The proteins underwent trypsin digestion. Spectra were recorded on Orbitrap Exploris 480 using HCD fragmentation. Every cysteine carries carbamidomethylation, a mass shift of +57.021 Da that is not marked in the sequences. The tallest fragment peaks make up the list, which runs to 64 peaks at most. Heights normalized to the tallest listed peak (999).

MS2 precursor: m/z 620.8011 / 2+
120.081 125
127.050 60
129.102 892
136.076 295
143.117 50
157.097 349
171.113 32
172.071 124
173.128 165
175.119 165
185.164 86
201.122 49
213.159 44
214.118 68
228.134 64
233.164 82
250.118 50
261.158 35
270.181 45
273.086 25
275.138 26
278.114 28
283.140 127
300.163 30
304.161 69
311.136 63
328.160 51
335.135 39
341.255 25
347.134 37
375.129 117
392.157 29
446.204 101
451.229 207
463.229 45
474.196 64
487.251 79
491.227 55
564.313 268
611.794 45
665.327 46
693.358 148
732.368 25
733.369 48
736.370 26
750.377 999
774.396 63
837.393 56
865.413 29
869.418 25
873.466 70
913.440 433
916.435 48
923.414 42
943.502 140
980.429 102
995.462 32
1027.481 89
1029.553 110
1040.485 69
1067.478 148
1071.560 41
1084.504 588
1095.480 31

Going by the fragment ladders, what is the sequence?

For the precursor at m/z 620.8011 in charge state 2+, the neutral mass is 1239.588 Da.

The y ladder begins at 19.018 (water plus a proton) and is read from the C-terminus:
y1 175.119: +156.101 = R
y2 304.161: +129.042 = E
y3 451.229: +147.068 = F
y4 564.313: +113.084 = L/I
y5 693.358: +129.045 = E
y6 750.377: +57.019 = G
y7 913.440: +163.063 = Y
y8 1027.481: +114.041 = N
y9 1084.504: +57.023 = G
Gap between the last y ion and the whole peptide (MH+): 156.09 = a mass that would fit R, or G + V

Series: b; read from: N-terminus; start: a proton (1.007):
b(n) 157.097: +156.090 = a mass that would fit R, or G + V
b(n) 214.118: +57.021 = G
b(n) 328.160: +114.042 = N
b(n) 491.227: +163.067 = Y

Result: [156.090 Da]GNYGELFER, incomplete where a mass is shown. L = Leu or Ile.

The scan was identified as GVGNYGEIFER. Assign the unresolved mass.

156.090: GV, 156.090 by calculation
Its calculated mass is 1239.588 Da, and the precursor gives 1239.588.

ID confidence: 0.99
Marked peaks:
y1: 175.119
y2: 304.161
y3: 451.229
y4: 564.313
y5: 693.358
y6: 750.377
y7: 913.440
y8: 1027.481
y9: 1084.504
b2: 157.097
b3: 214.118
b4: 328.160
b5: 491.227
y6-H2O: 732.368
y9-NH3: 1067.478
b4-NH3: 311.136
b5-NH3: 474.196
a2: 129.102
a5: 463.229
p-H2O++: 611.794
internal GN: 172.071
internal IF-CO: 233.164
internal NY-CO: 250.118
internal IF: 261.158
internal NY: 278.114
internal GNY: 335.135
internal GNYG: 392.157
Imm-F: 120.081
Imm-Y: 136.076
Probably mixed in: VIGVVSSLPGEGK [z=2] - b2 213.159, b3 270.181, y5 487.251, y8 774.396, y9 873.466, y11 1029.553